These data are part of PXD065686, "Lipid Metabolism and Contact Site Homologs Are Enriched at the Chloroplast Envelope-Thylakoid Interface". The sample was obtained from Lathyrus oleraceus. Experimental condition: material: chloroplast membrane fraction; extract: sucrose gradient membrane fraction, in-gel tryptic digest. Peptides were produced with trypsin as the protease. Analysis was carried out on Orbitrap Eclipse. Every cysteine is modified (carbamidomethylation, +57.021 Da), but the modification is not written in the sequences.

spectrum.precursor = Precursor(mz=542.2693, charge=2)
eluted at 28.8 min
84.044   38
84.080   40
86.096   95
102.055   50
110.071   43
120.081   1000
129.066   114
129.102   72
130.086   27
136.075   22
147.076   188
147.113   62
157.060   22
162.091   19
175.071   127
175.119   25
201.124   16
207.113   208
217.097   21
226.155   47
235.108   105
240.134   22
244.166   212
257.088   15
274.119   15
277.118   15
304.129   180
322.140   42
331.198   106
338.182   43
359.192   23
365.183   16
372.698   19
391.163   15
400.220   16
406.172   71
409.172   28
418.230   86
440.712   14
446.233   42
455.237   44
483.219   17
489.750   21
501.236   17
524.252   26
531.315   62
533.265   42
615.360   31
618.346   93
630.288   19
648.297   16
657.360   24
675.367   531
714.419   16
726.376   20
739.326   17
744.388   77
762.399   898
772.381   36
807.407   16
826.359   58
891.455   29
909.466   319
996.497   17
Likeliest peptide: SSFSGSLSSPK [near certain]
Modifications: none
Formula: C46H74N12O18
Monoisotopic mass: 1082.5244 Da
Error: -0.3 ppm
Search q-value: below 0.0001
Precursor neutral mass: 1082.524 Da
Order taken from the database: none
Annotated peaks:
y1 147.113
y2 244.166
y3 331.198
y4 418.230
y5 531.315
y6 618.346
y7 675.367
y8 762.399
y9 909.466
y9^2 455.237
y10 996.497
b2 175.071
b3 322.140
b4 409.172
y1-H2O 129.102
y1-NH3 130.086
y2-H2O 226.155
y4-H2O 400.220
y7-H2O 657.360
y8-H2O 744.388
y8-H2O^2 372.698
y9-H2O 891.455
y9-H2O^2 446.233
y10-H2O^2 489.750
b2-H2O 157.060
b3-H2O 304.129
b4-H2O 391.163
b7-H2O 648.297
a2 147.076
prec-H2O^2 533.265
int. SL 201.124
int. SF-CO 207.113
int. SF-H2O 217.097
int. SF 235.108
immonium K-NH3 84.080
immonium L/I 86.096
immonium F 120.081